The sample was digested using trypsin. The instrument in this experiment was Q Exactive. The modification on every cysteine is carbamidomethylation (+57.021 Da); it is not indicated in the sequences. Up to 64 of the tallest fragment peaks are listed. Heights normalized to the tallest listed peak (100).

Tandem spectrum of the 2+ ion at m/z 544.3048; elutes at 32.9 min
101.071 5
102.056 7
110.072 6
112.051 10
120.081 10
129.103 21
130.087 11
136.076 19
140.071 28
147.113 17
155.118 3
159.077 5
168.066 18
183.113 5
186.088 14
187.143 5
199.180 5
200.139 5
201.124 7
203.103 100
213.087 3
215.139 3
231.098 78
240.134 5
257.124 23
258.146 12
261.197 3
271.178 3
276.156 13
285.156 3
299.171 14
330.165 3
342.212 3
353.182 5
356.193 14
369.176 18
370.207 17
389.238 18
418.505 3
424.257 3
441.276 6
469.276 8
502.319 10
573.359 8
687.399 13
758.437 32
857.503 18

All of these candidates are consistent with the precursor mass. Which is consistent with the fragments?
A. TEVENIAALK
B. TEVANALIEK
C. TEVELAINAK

Answer B: TEVANALIEK. Compare the matched b and y ions: 5 for A, 10 for B and 5 for C.

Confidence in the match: very high, 99%
Assignments:
m/z 147.113: y(1)
m/z 276.156: y(2)
m/z 389.238: y(3)
m/z 502.319: y(4)
m/z 573.359: y(5)
m/z 687.399: y(6)
m/z 758.437: y(7)
m/z 857.503: y(8)
m/z 231.098: b(2)
m/z 330.165: b(3)
m/z 129.103: y(1)-18
m/z 130.087: y(1)-17
m/z 258.146: y(2)-18
m/z 213.087: b(2)-18
m/z 203.103: a(2)
m/z 186.088: int(AN)
m/z 257.124: int(ANA)
m/z 285.156: int(VAN)
m/z 299.171: int(NAL)
m/z 356.193: int(VANA)
m/z 370.207: int(ANAL)
m/z 102.056: E immonium